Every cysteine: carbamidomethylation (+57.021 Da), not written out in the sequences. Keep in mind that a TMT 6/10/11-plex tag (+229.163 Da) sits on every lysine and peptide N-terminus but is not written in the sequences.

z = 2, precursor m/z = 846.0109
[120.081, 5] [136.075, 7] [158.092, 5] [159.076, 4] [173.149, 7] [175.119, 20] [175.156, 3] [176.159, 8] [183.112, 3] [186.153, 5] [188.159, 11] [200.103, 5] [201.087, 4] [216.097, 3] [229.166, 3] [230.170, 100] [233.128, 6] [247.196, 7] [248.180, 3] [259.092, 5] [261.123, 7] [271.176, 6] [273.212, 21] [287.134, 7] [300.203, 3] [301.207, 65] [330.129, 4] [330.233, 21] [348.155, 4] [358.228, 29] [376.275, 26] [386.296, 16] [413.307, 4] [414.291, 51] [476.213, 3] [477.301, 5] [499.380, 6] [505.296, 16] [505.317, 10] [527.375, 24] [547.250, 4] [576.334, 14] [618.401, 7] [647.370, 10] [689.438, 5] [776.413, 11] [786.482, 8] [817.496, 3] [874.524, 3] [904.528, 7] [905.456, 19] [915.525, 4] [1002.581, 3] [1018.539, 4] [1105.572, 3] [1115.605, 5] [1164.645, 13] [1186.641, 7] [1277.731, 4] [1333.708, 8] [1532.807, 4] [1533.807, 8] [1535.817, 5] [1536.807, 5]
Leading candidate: AILPYSQALEK, probability 0.99
Modifications: only the fixed ones | Error: +0.1 ppm | Share of listed intensity explained: 55% | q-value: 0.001
Peak assignments: 136.075 is immonium Y, 230.170 is intact tag, 273.212 is a1, 287.134 is SQA internal, 301.207 is b1, 348.155 is PYS internal, 376.275 is y1, 386.296 is a2, 414.291 is b2, 476.213 is PYSQ internal, 499.380 is a3, 505.317 is y2, 527.375 is b3, 547.250 is PYSQA internal, 618.401 is y3, 689.438 is y4, 817.496 is y5, 874.524 is b6, 904.528 is y6, 1002.581 is b7, 1164.645 is y8, 1277.731 is y9

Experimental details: The protease here was trypsin. How were the spectra acquired? On Q Exactive, using HCD.